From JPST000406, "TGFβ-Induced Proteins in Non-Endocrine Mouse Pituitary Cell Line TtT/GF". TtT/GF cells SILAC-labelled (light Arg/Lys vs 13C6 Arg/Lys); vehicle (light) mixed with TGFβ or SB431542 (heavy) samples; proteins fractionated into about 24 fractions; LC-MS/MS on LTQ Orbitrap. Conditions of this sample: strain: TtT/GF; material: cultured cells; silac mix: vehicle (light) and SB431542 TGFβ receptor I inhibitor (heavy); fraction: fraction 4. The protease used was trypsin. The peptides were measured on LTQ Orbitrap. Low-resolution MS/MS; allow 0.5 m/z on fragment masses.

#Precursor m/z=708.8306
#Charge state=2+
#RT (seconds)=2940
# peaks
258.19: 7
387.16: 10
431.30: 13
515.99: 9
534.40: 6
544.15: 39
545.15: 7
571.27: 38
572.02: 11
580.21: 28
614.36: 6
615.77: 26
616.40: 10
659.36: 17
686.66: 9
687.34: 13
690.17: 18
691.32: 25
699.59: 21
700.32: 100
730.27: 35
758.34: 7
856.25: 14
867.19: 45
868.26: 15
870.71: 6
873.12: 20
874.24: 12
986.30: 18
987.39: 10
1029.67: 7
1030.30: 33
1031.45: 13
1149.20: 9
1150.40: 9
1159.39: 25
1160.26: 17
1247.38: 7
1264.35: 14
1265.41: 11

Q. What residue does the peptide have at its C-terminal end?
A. The residue is lysine (K).

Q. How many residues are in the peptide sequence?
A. The peptide has 11 residues.

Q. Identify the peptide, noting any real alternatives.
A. WAEYHADIYDK[Label:13C(6)]
Reliability: high
Not ruled out: none

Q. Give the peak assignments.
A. y3 431.30, y4 544.15, y5 659.36, y6 730.27, y7 867.19, y8 1030.30, y8++ 515.99, y9 1159.39, y9++ 580.21, y10++ 615.77, b2 258.19, b3 387.16, b5 687.34, b6 758.34, b7 873.12, b8 986.30, b9 1149.20, b10 1264.35, y9-H2O++ 571.27, b10-NH3 1247.38, p-H2O++ 699.59, y4 13C 545.15, y7 13C 868.26, b7 13C 874.24, b8 13C 987.39, y8 13C 1031.45, y9 13C 1160.26, b10 13C 1265.41

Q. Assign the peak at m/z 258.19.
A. m/z 258.19 is b2: the first 2 residues (WA), charge 1+.

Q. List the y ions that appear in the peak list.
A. y3, y4, y5, y6, y7, y8, y9 and y10.

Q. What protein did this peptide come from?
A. 14 kDa phosphohistidine phosphatase (Phpt1, Q9DAK9), residues 48 to 58.

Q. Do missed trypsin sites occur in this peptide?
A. Count: 0.